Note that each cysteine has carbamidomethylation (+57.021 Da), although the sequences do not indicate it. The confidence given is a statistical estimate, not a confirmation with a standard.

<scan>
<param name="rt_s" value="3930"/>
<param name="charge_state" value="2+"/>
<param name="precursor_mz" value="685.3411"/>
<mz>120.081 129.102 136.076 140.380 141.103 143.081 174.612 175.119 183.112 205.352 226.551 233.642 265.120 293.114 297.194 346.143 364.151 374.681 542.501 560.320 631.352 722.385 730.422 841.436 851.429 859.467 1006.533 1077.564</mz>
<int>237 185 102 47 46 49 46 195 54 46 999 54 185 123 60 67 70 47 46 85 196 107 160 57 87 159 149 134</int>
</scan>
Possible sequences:
* EYAFEVAASNLR (very strong)
Modified residues: none; Theoretical neutral mass: 1368.6674 Da; Precursor error: +0.2 ppm; Cleavages seen: 7 of 11; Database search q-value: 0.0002; Neutral mass: 1368.668 Da; Order taken from the database: E1-Y2, A8-L11
Matched peaks: 175.119 is y(1), 560.320 is y(5), 631.352 is y(6), 730.422 is y(7), 859.467 is y(8), 1006.533 is y(9), 1077.564 is y(10), 293.114 is b(2), 364.151 is b(3), 346.143 is b(3)-18, 265.120 is a(2), 143.081 is AA internal, 120.081 is Imm-F, 136.076 is Imm-Y

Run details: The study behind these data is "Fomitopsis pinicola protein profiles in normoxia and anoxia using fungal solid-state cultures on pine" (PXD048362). The sample analysed here came from Fomitopsis pinicola. The proteins underwent trypsin digestion. Measured on Orbitrap Exploris 480.